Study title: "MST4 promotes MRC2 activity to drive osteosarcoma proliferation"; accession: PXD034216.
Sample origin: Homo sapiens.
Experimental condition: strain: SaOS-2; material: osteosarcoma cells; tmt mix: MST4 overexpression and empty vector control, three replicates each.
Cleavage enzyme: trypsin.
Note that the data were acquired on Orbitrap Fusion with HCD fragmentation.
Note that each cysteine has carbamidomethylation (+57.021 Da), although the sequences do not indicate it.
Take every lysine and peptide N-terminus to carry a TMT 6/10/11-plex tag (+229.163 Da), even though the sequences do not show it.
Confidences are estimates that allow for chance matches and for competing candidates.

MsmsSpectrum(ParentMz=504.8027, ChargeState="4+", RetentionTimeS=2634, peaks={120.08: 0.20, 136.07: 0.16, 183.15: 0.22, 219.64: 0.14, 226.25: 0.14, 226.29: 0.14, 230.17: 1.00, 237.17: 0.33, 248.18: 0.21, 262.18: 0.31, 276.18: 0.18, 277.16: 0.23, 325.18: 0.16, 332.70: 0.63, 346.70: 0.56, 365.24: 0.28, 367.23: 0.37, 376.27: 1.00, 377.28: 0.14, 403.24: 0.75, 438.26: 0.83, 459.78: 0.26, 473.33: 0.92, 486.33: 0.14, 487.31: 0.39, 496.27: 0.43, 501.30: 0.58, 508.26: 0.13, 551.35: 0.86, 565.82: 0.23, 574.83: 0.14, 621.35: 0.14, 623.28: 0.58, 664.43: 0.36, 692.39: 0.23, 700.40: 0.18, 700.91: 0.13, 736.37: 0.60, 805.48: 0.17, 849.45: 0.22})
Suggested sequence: EHPVLLTEAPLNPK
Conf.: very high
Alternative assignments: none in contention
Formula: C87[13C]8H156N20[15N]2O25
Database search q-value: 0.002
Observed mass: 2015.182 Da
Order not shown by the fragments: E1-H2, P3-V4, T7-E8, A9-N12
Peak labels:
376.27: y(1)
473.33: y(2)
237.17: y(2)^2
496.27: b(2)
692.39: b(4)
346.70: b(4)^2
805.48: b(5)
403.24: b(5)^2
459.78: b(6)^2
574.83: b(8)^2
501.30: b(7)-H2O^2
565.82: b(8)-H2O^2
325.18: int(PLN)
230.17: tag ion